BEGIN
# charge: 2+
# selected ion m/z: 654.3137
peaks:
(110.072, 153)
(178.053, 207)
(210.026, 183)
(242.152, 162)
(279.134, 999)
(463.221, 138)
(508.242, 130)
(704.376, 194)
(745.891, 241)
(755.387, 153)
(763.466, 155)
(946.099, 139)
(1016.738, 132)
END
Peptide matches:
- LQLEETMPSPY (prob. 85%)
Molecular formula: C58H90N12O20S
Mass error: +1.0 ppm
Backbone bonds with an ion: 3 of 10
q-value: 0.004
Organism: Homo sapiens
Precursor neutral mass: 1306.613 Da
Termini: one end was not made by the enzyme
Fragment ions: b2 = 242.152; y2 = 279.134; y4 = 463.221

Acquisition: Organism: Homo sapiens. Experimental condition: strain: HEK293T; material: cell lysate immunoprecipitate; genotype: overexpression of tagged ZMYND8, ubiquitin and SPOP. Protein digestion was performed with trypsin. Measured on LTQ Orbitrap Elite. Peaks come from MaxQuant's processed lists, in which most multiply charged fragments are given as 1+.